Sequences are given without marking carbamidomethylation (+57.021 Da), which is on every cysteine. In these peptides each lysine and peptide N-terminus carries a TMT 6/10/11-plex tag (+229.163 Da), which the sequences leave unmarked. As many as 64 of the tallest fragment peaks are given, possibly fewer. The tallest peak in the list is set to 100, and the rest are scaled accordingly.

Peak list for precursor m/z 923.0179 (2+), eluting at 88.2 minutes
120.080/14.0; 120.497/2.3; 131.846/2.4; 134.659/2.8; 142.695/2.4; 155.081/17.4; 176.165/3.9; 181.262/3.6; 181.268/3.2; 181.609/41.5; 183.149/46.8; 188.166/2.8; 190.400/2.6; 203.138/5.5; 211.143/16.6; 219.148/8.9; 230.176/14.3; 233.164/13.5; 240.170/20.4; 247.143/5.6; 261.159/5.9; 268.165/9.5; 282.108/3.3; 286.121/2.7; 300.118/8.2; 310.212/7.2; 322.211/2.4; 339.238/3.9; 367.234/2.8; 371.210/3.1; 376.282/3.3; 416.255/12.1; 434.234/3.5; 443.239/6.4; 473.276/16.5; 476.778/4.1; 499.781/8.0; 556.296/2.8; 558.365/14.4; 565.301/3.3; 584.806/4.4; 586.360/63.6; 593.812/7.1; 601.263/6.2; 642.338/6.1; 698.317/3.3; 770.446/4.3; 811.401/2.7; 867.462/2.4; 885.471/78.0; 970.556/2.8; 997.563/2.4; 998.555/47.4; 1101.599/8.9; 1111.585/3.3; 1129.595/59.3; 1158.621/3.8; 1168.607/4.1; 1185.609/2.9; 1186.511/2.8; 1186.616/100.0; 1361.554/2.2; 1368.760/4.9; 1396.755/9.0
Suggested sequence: WGLPSDLMGPIVFLA, 99%
Modified residues: only the fixed ones
Chemical formula: C86[13C]4H138N17[15N]O21S
Explained intensity: 77%
Bond coverage: 10 of 14
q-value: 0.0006
Observed mass: 1844.021 Da
Termini: one end was not made by the enzyme
Residues whose order the peaks leave open: P4-S5, P10-I11, V12-F13, L14-A15
Annotated peaks: 203.138 -> y(2), 416.255 -> b(1), 473.276 -> b(2), 586.360 -> b(3), 770.446 -> b(5), 885.471 -> b(6), 998.555 -> b(7), 1129.595 -> b(8), 1186.616 -> b(9), 1396.755 -> b(11), 867.462 -> b(6)-H2O, 1111.585 -> b(8)-H2O, 1168.607 -> b(9)-H2O, 558.365 -> a(3), 970.556 -> a(7), 1101.599 -> a(8), 1158.621 -> a(9), 1368.760 -> a(11), 155.081 -> internal GP, 183.149 -> internal LP-CO, 211.143 -> internal LP, 219.148 -> internal VF-CO, 233.164 -> internal FL-CO, 247.143 -> internal VF, 261.159 -> internal FL, 268.165 -> internal GLP, 282.108 -> internal PSD-H2O, 286.121 -> internal MGP, 300.118 -> internal PSD, 310.212 -> internal PIV, 367.234 -> internal GPIV, 601.263 -> internal PSDLMG, 120.080 -> immonium F

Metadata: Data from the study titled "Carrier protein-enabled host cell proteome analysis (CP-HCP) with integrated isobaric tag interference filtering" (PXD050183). Taxonomy: Escherichia coli. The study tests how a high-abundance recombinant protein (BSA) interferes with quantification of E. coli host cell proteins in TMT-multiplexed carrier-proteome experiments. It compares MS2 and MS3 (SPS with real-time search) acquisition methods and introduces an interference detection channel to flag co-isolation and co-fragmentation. Recorded for this sample: strain: DH5-alpha; material: cell lysate digest; medium: LB broth. Proteolytic enzyme: trypsin. For these measurements the instrument was Orbitrap Fusion and fragmentation was done by HCD.